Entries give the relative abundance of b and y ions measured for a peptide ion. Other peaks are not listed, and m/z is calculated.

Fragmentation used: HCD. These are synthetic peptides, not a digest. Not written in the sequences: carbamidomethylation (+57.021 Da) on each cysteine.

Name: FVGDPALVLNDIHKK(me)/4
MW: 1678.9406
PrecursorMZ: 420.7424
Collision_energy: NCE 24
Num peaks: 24
161.128 5 y1
247.144 9 b2
270.187 4 y4(2+)
289.223 3 y2
327.534 4 y8(3+)
365.229 5 y9(3+)
384.722 23 y6(2+)
419.193 25 b4
421.259 28 y11(3+)
426.282 5 y3
441.264 100 y7(2+)
490.798 94 y8(2+)
516.245 35 b5
539.366 6 y4
547.340 73 y9(2+)
582.859 7 y10(2+)
587.282 52 b6
631.385 10 y11(2+)
654.393 9 y5
700.366 18 b7
717.409 2 y13(2+)
768.436 26 y6
799.435 2 b8
881.520 17 y7

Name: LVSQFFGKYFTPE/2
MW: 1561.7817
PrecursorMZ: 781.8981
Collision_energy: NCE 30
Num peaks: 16
213.160 11 b2
245.113 100 y2
300.192 2 b3
346.161 9 y3
428.250 2 b4
575.319 3 b5
722.387 1 b6
784.388 1 y6
841.409 5 y7
907.504 2 b8
988.477 4 y8
1070.567 3 b9
1135.546 3 y9
1217.635 2 b10
1318.683 5 b11
1350.636 2 y11

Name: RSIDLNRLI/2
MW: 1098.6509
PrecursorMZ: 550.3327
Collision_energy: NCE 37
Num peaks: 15
132.102 8 y1
244.140 5 b2
245.186 7 y2
357.224 10 b3
401.287 4 y3
428.243 40 b7(2+)
472.251 100 b4
484.785 8 b8(2+)
515.330 20 y4
585.336 26 b5
628.414 65 y5
699.378 23 b6
743.441 18 y6
856.525 12 y7
943.557 26 y8

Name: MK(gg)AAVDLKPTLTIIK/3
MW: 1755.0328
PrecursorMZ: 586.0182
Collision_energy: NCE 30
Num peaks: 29
147.113 14 y1
260.197 9 y2
365.681 1 b6(2+)
373.281 2 y3
374.186 12 b2
393.260 20 y7(2+)
445.223 7 b3
457.308 6 y8(2+)
474.329 3 y4
513.850 10 y9(2+)
516.260 4 b4
571.363 2 y10(2+)
585.321 23 b10(2+)
587.413 2 y5
615.328 10 b5
620.897 4 y11(2+)
641.863 2 b11(2+)
656.416 8 y12(2+)
688.460 4 y6
691.935 39 y13(2+)
730.355 22 b6
748.929 5 b13(2+)
785.513 100 y7
813.003 12 y14(2+)
843.439 21 b7
913.608 6 y8
971.534 2 b8
1026.692 1 y9
1141.719 2 y10

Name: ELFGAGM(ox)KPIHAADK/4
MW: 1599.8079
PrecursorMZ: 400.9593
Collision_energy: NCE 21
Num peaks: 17
147.113 3 y1
243.134 2 b2
271.140 2 y5(2+)
333.177 1 y3
361.859 10 y10(3+)
376.208 3 y7(2+)
385.538 11 y11(3+)
404.214 5 y4
404.545 100 y12(3+)
440.256 1 y8(2+)
453.568 83 y13(3+)
513.774 2 y9(2+)
541.273 2 y5
542.284 12 y10(2+)
577.803 8 y11(2+)
606.314 17 y12(2+)
751.410 2 y7

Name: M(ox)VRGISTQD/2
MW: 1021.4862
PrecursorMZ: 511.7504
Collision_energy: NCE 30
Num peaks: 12
134.045 13 y1
262.103 37 y2
287.163 10 b5(2+)
330.679 10 b6(2+)
381.202 12 b7(2+)
388.698 17 y7(2+)
403.212 11 b3
573.318 95 b5
660.350 100 b6
761.397 75 b7
776.390 23 y7
889.456 12 b8

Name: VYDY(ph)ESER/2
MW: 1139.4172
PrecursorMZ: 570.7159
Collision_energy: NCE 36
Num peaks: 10
175.119 21 y1
263.139 5 b2
304.162 5 y2
378.166 3 b3
391.194 15 y3
520.236 11 y4
521.182 8 y7(2+)
763.266 39 y5
878.293 100 y6
1041.356 34 y7

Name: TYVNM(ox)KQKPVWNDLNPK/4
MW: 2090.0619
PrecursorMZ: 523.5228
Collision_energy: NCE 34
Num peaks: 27
147.113 17 y1
236.150 4 y4(2+)
244.166 100 y2
265.118 32 b2
358.208 21 y3
364.187 4 b3
377.184 6 b6(2+)
443.725 4 y7(2+)
471.293 32 y4
538.620 4 y13(3+)
541.785 13 y9(2+)
576.635 17 y14(3+)
586.320 34 y5
603.321 2 b10(2+)
605.833 9 y10(2+)
609.658 26 y15(3+)
664.012 11 y16(3+)
696.361 4 b11(2+)
700.362 43 y6
733.909 11 y12(2+)
753.360 2 b6
807.427 6 y13(2+)
864.448 9 y14(2+)
886.442 34 y7
985.510 6 y8
1082.563 23 y9
1210.658 4 y10

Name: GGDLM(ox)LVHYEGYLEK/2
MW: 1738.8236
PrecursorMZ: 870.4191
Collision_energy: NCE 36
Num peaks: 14
147.113 90 y1
230.077 88 b3
276.155 54 y2
343.161 47 b4
389.239 46 y3
490.197 46 b5
603.281 28 b6
609.324 43 y5
738.367 31 y6
839.408 27 b8
901.430 62 y7
1038.489 100 y8
1188.535 31 b11
1351.599 23 b12

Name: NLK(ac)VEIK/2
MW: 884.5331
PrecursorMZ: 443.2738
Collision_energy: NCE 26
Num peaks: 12
147.113 10 y1
228.134 15 b2
260.197 19 y2
329.710 2 y5(2+)
386.252 17 y6(2+)
389.239 8 y3
398.240 16 b3
488.308 33 y4
497.308 3 b4
626.351 3 b5
658.413 100 y5
771.497 8 y6

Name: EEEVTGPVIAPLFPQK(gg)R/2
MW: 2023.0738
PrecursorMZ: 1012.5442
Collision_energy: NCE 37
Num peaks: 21
175.119 9 y1
259.092 23 b2
388.135 21 b3
417.257 3 y2
487.203 3 b4
545.315 2 y3
588.251 2 b5
642.368 40 y4
645.273 2 b6
742.325 1 b7
789.437 14 y5
841.394 1 b8
902.521 4 y6
999.573 100 y7
1070.611 68 y8
1183.695 31 y9
1282.763 6 y10
1379.816 33 y11
1436.837 31 y12
1537.885 23 y13
1636.953 2 y14

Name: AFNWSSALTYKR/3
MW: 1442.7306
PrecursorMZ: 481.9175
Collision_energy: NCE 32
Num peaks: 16
175.119 34 y1
219.113 29 b2
303.214 7 y2
333.156 6 b3
340.708 7 y5(2+)
419.743 11 y7(2+)
463.259 34 y8(2+)
466.277 18 y3
556.298 18 y9(2+)
567.325 54 y4
613.320 17 y10(2+)
680.409 38 y5
751.446 28 y6
838.478 57 y7
925.510 100 y8
1111.589 6 y9

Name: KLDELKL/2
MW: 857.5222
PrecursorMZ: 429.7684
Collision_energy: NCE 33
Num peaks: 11
132.102 47 y1
242.186 58 b2
260.197 100 y2
357.213 21 b3
373.281 21 y3
486.256 26 b4
502.324 5 y4
599.340 63 b5
617.350 58 y5
727.435 21 b6
730.435 42 y6

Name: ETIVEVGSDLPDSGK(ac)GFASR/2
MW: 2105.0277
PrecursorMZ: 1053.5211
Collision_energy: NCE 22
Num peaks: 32
175.119 3 y1
262.151 8 y2
333.188 9 y3
344.182 9 b3
443.250 12 b4
480.257 3 y4
537.278 13 y5
572.293 21 b5
671.361 21 b6
707.383 3 y6
728.383 6 b7
764.405 7 y7
767.878 6 y15(2+)
815.415 5 b8
832.400 5 y16(2+)
851.437 10 y8
881.934 11 y17(2+)
930.441 16 b9
938.476 3 y18(2+)
966.464 1 y9
1043.526 30 b10
1063.517 100 y10
1176.601 18 y11
1255.605 1 b12
1291.628 10 y12
1378.660 16 y13
1435.681 56 y14
1534.750 19 y15
1569.764 3 b15
1663.792 11 y16
1762.861 2 y17
1773.854 1 b17